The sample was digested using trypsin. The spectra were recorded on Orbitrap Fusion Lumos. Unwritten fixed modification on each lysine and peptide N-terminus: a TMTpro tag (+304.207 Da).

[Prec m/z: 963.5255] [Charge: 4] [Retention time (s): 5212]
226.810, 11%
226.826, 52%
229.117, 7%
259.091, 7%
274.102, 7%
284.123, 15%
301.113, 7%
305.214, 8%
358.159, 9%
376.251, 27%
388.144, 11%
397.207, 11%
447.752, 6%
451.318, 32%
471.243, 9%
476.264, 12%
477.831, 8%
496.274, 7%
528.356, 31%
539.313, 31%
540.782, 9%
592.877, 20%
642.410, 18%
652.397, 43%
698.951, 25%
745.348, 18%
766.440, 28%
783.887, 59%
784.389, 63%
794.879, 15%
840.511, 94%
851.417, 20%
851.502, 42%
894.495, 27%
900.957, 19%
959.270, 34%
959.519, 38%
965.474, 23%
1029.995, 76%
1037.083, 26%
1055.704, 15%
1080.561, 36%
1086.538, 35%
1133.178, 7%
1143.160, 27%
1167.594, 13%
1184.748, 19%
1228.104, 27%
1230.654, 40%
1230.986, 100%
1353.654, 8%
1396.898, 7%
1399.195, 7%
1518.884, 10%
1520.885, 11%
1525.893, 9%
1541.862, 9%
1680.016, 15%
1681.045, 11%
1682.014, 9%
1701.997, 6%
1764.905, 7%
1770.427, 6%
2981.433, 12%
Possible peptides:
1. AYINQGESGENVLVEEIPADLVETAKK + a sodium ion in place of a proton (+21.982 Da) (site open) (probable)
From protein: Elongation factor G 2 (fusA2, Q6MP77)
Location: 186-212
Species: Bdellovibrio bacteriovorus
Precursor neutral mass: 3850.073 Da
Marked peaks: y10 2+ at 840.511; b3 at 652.397; parent-NH3 4+ M+1 at 959.519; b7 at 1080.561; parent-NH3 4+ at 959.270; y1 at 451.318; b2 at 539.313; y4 2+ at 528.356; b4 at 766.440; y15 2+ at 1143.160; b5 at 894.495; b1 at 376.251; y13 2+ at 1037.083; y7 2+ at 698.951; y5 2+ at 592.877; y5 at 1184.748; y6 2+ at 642.410; PAD internal at 284.123; y10 at 1680.016; y4 at 1055.704; b8 at 1167.594; IPAD internal at 397.207; SGEN internal at 388.144; b10 at 1353.654; y3 2+ at 477.831; whole tag at 305.214; PADLV internal at 496.274; y7 at 1396.898; GES internal at 274.102; DL internal at 229.117; GEN internal at 301.113